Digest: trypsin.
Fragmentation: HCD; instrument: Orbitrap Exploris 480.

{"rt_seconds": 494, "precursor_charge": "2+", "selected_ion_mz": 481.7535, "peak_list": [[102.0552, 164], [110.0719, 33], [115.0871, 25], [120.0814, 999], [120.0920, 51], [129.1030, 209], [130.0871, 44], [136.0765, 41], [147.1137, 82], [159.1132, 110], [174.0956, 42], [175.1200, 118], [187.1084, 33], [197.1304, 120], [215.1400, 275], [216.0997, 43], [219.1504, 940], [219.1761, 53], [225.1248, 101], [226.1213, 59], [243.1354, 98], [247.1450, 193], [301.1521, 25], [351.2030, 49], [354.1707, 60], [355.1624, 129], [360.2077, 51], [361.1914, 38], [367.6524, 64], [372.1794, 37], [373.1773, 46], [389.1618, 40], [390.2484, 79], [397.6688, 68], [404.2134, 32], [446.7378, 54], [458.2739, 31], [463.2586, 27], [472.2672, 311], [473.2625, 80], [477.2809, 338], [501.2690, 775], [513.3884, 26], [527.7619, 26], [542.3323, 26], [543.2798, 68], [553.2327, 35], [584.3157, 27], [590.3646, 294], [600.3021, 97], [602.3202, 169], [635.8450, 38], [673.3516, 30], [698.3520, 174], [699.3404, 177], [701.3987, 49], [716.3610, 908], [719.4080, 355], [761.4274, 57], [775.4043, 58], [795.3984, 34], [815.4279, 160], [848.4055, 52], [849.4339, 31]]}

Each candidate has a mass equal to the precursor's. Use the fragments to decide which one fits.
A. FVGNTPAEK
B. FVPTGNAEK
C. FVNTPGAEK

(C)
Matched b and y ions stand at 4 for A, 4 for B and 8 for C.

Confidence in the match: very strong
Peak labels: 147.1137 y1, 404.2134 y4, 501.2690 y5, 602.3202 y6, 716.3610 y7, 815.4279 y8, 247.1450 b2, 361.1914 b3, 129.1030 y1-H2O, 130.0871 y1-NH3, 698.3520 y7-H2O, 699.3404 y7-NH3, 219.1504 a2, 216.0997 int(NT), 226.1213 int(PGA), 355.1624 int(PGAE), 102.0552 immonium E, 120.0814 immonium F